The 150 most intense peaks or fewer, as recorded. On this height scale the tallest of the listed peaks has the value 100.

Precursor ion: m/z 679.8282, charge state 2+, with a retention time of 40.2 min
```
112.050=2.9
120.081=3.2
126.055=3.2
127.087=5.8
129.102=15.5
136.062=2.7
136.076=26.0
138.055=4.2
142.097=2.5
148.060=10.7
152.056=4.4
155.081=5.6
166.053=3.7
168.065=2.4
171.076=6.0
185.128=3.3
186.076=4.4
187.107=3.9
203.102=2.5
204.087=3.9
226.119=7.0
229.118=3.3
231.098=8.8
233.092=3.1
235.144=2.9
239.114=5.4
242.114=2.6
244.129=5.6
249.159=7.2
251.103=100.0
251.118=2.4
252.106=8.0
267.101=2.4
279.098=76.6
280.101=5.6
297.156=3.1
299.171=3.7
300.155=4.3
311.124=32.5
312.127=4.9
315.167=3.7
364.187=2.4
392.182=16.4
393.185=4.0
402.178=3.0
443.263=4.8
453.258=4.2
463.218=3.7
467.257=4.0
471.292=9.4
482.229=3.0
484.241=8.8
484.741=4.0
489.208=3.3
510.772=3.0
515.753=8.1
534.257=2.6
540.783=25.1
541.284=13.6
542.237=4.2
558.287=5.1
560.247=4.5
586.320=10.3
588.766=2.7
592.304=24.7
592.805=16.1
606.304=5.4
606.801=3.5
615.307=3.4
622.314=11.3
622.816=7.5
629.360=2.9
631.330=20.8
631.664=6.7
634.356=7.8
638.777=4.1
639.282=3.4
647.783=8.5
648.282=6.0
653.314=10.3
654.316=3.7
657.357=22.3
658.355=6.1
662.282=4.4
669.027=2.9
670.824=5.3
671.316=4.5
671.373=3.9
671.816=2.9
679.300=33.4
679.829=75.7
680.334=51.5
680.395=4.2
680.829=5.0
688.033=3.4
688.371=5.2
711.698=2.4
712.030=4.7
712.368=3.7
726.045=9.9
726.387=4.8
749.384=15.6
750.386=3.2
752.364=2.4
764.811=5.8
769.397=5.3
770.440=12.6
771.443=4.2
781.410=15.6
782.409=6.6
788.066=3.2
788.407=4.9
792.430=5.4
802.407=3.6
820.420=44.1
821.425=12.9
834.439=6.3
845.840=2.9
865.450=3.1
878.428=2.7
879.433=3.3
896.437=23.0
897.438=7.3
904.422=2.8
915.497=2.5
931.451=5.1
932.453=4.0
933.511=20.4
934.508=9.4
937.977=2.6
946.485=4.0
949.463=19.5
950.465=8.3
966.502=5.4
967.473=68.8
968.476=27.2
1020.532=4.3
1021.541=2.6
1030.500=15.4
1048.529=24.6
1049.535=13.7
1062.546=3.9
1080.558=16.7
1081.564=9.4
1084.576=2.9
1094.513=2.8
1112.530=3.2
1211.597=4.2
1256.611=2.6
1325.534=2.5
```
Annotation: 136.076: Y immonium, 148.060: y1, 185.128: int. IA, 244.129: int. DK, 251.103: a2, 252.106: a2 isotope, 279.098: b2, 280.101: b2 isotope, 300.155: int. IAD, 311.124: y2, 312.127: y2 isotope, 315.167: int. ADK, 364.187: a3, 392.182: b3, 393.185: b3 isotope, 443.263: int. ADKK, 463.218: b4, 471.292: int. KKDV, 484.241: y8^2+, 484.741: y8^2+ isotope, 540.783: y9^2+, 541.284: y9^2+ isotope, 606.304: b10^2+, 606.801: b10^2+ isotope, 622.314: y10^2+, 622.816: y10^2+ isotope, 653.314: y5, 654.316: y5 isotope, 670.824: prec-H2O^2+, 671.316: prec-NH3^2+, 671.816: prec-NH3^2+ isotope, 679.829: prec^2+, 680.334: prec^2+ isotope, 680.829: prec^2+ 2nd isotope, 781.410: y6, 782.409: y6 isotope, 834.439: b7, 878.428: y7-H2O, 896.437: y7, 897.438: y7 isotope, 931.451: b8-H2O, 932.453: b8-H2O isotope, 949.463: b8, 950.465: b8 isotope, 967.473: y8, 968.476: y8 isotope, 1020.532: a9, 1021.541: a9 isotope, 1048.529: b9, 1049.535: b9 isotope, 1062.546: y9-H2O, 1080.558: y9, 1081.564: y9 isotope, 1211.597: b10
Suggested sequence: DYIADKKDVYE
Confidence: very strong
Modified residues: none; Calculated mass: 1357.6402 Da; Precursor error: +1.2 ppm; Bonds covered: 10 of 10; Protein match: Acyl carrier protein, mitochondrial (NDUFAB1, O14561); Residues: 146-156; Protein's organism: Homo sapiens; Residues whose order the peaks leave open: none

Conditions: The biological source of the sample is Homo sapiens. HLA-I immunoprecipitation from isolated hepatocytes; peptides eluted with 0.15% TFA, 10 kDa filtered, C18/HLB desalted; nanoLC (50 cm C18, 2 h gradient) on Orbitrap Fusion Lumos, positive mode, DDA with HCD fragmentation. Sample details: extract: HLA-I bound peptides (immunoprecipitation). Which protease was used? None; the peptides were measured undigested. Data were collected with HCD fragmentation on Orbitrap Fusion Lumos.